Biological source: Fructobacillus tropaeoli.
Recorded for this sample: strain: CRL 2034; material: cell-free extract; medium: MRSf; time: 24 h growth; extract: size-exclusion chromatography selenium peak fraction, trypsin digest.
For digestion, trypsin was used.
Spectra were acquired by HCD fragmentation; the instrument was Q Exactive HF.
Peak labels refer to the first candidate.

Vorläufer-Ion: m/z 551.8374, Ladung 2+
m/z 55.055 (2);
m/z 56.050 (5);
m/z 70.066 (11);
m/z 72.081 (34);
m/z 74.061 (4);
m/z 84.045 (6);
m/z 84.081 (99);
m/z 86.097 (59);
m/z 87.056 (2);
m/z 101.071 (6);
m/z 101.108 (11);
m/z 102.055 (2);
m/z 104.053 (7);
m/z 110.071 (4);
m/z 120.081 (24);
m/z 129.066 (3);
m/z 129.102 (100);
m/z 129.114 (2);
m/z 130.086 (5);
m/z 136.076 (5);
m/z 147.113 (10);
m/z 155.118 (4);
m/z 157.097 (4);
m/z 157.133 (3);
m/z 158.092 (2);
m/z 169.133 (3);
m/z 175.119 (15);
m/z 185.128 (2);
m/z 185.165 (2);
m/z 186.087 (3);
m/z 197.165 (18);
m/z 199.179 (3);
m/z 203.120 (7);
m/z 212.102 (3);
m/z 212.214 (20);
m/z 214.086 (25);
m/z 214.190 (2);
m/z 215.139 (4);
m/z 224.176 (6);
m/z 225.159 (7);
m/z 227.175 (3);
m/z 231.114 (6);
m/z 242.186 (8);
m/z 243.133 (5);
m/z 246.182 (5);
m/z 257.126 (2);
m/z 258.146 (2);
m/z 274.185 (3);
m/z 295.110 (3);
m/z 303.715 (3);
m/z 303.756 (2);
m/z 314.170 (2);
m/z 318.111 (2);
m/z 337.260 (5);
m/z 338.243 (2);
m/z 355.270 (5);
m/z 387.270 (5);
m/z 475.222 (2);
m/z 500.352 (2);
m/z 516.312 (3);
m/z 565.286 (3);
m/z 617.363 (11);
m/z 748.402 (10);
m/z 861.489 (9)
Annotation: 175.12 y1 +R, 274.19 y2 +V, 387.27 y3 +L, 516.31 y4 +E, 617.36 y5 +T, 748.40 y6 +M, 861.49 y7 +L, 242.19 b2 +KL, 355.27 b3 +L, 158.09 y1-NH3, 224.18 b2-H2O, 225.16 b2-NH3, 337.26 b3-H2O, 338.24 b3-NH3, 101.11 a1, 214.19 a2, 475.22 internal LMTE, 72.08 immonium V, 74.06 immonium T, 84.05 immonium E-H2O, 84.08 immonium K-NH3, 86.10 immonium L/I, 102.06 immonium E, 104.05 immonium M, 129.11 immonium R
ID: KLLMTELVR
Certainty: confident
Molecular formula: C49H91N13O13S; Calculated monoisotopic mass: 1101.6580 Da; Precursor mass error: +2.0 ppm; Matched intensity: 50%; Bonds covered: 7 of 8; Source protein: DNA-directed RNA polymerase subunit beta (rpoB, A0A3F3HHE0); Protein's organism: Fructobacillus tropaeoli; Order taken from the database: K1-L2